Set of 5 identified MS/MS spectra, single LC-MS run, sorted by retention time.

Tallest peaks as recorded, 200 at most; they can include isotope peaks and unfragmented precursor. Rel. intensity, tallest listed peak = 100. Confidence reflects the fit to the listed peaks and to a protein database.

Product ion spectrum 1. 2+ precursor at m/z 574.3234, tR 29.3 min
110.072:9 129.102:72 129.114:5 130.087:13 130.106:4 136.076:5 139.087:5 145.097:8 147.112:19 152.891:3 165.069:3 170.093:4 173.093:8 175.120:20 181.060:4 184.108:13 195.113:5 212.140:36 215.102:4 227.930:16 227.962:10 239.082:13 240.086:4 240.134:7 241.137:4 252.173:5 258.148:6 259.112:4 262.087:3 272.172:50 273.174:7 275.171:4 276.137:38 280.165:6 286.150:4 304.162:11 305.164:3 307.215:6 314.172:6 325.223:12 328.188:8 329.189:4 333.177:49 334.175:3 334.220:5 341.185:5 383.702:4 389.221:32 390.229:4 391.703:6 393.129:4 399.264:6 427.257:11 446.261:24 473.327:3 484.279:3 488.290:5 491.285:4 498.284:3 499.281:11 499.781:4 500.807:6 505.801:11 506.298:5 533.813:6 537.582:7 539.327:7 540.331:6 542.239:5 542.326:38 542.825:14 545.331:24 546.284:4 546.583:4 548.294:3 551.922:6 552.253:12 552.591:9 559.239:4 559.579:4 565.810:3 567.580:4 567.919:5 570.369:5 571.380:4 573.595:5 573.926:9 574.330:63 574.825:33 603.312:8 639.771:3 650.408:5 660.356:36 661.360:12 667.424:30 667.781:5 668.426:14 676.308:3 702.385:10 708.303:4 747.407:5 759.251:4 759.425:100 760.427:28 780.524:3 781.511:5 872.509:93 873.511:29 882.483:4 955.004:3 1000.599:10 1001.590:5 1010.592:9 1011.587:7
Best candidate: M[+15.9949]KIVDVIGEK (99%)
Fragment matches: 759.425 (y7) | 872.509 (y8) | 129.102 (y1-H2O) | 333.177 (y3) | 542.326 (prec-CH4SO++) | 276.137 (b2) | 212.140 (b2-CH4SO) | 660.356 (y6) | 389.221 (b3) | 873.511 (y8 iso1) | 760.427 (y7 iso1) | 545.331 (y5) | 446.261 (y4) | 147.112 (y1) | 542.825 (prec-CH4SO++ iso1) | 130.087 (y1-NH3) | 325.223 (b3-CH4SO) | 661.360 (y6 iso1) | 427.257 (IVDV internal) | 1000.599 (y9) | 702.385 (b6) | 328.188 (IVD internal) | 603.312 (b5) | 258.148 (y2-H2O) | 314.172 (VDV internal) | 500.807 (y9++) | 488.290 (b4) | 130.106 (y1-H2O iso1) | 215.102 (VD internal) | 259.112 (b2-NH3) | 329.189 (IVD internal iso1) | 565.810 (prec-NH3++)

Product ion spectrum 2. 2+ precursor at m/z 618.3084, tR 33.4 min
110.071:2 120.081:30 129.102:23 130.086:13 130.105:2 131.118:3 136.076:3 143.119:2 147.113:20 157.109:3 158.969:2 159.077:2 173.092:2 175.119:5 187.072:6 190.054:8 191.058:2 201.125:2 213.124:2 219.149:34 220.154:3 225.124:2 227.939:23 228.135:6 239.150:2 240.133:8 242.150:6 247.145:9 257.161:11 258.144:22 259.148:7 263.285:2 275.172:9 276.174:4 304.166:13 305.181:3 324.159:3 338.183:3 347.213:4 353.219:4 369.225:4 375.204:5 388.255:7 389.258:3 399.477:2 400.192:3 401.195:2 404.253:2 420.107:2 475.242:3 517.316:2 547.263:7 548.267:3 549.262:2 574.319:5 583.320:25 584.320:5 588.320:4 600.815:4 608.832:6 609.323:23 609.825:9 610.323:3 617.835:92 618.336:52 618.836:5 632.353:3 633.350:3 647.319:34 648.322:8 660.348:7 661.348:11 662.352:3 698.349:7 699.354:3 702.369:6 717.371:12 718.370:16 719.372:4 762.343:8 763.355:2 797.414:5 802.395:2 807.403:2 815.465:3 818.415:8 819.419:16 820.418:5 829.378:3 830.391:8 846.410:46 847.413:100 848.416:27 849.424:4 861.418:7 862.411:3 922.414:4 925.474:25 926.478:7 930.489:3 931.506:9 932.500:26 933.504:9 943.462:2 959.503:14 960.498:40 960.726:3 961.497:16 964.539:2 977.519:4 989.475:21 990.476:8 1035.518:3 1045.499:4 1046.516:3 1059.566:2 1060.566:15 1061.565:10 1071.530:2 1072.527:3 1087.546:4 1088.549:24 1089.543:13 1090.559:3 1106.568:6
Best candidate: FVGAVDPVM[+15.9949]ER (99%)
Fragment matches: 647.319 (y5) | 219.149 (a2) | 120.081 (imm(F)) | 583.320 (y5-CH4SO) | 925.474 (y9-CH4SO) | 1088.549 (y10) | 989.475 (y9) | 1089.543 (y10 iso1) | 304.166 (b3) | 247.145 (b2) | 648.322 (y5 iso1) | 990.476 (y9 iso1) | 762.343 (y6) | 698.349 (y6-CH4SO) | 861.418 (y7) | 926.478 (y9-CH4SO iso1) | 228.135 (VGA internal) | 797.414 (y7-CH4SO) | 375.204 (b4) | 584.320 (y5-CH4SO iso1) | 175.119 (y1) | 157.109 (y1-H2O) | 220.154 (a2 iso1) | 324.159 (y5++) | 1072.527 (y10-NH3 iso1) | 699.354 (y6-CH4SO iso1) | 1071.530 (y10-NH3)
Probable second peptide in the scan: RNEFLGELQK, 2+, precursor 617.33. Ions: 147.113 (y1) | 275.172 (y2) | 388.255 (y3) | 400.192 (b3) | 547.263 (b4) | 574.319 (y5) | 660.348 (b5) | 717.371 (b6) | 846.410 (b7) | 959.503 (b8)

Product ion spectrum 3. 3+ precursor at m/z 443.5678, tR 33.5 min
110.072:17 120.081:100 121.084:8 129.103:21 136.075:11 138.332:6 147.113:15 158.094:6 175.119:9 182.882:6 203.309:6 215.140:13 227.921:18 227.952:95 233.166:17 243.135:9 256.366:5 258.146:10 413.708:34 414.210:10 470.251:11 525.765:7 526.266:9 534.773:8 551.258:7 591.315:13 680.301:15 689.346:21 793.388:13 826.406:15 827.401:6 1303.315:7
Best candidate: FLEIHGENIEK (99%)
Fragment matches: 120.081 (imm(F)) | 413.708 (b7++) | 689.346 (y6) | 129.103 (y1-H2O) | 233.166 (a2) | 110.072 (imm(H)) | 826.406 (b7) | 147.113 (y1) | 591.315 (y10++) | 470.251 (y8++) | 414.210 (b7++ iso1) | 258.146 (y2-H2O) | 526.266 (y9-NH3++) | 243.135 (y4-H2O++) | 121.084 (imm(F) iso1) | 534.773 (y9++) | 525.765 (y9-H2O++)

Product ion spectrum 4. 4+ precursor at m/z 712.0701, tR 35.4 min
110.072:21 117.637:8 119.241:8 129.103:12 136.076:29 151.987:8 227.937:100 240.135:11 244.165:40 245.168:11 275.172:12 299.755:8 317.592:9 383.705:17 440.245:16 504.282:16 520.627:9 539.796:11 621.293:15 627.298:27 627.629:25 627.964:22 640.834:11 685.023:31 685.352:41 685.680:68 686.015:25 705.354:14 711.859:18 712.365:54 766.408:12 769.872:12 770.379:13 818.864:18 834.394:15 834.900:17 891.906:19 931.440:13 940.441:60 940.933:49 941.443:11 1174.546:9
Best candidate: ASVC[+57.0215]AEAYNPDEEEDDAESRIIHPK (90%)
Fragment matches: 940.441 (y16++) | 244.165 (y2) | 136.076 (imm(Y)) | 627.298 (y16+++) | 627.629 (y16+++ iso1) | 627.964 (y16+++ iso2) | 110.072 (imm(H)) | 891.906 (y15++) | 834.900 (y14++ iso1) | 834.394 (y14++) | 705.354 (y12++) | 770.379 (y13++ iso1) | 931.440 (y16-H2O++) | 129.103 (y1-H2O) | 769.872 (y13++) | 240.135 (b3-H2O) | 245.168 (y2 iso1) | 640.834 (y11++)

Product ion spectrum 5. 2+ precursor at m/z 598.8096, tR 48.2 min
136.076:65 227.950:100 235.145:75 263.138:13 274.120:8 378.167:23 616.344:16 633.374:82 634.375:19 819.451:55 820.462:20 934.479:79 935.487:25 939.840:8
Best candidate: YVDWPTFLR (90%)
Fragment matches: 633.374 (y5) | 934.479 (y7) | 235.145 (a2) | 136.076 (imm(Y)) | 819.451 (y6) | 935.487 (y7 iso1) | 378.167 (b3) | 634.375 (y5 iso1) | 616.344 (y5-NH3) | 263.138 (b2)

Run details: The study covers Mus musculus and Heterocephalus glaber. Sample details: extract: in-gel tryptic digest. The peptides come from proteins digested with trypsin. Fragmentation was carried out by HCD, with Orbitrap Exploris 480 as the instrument.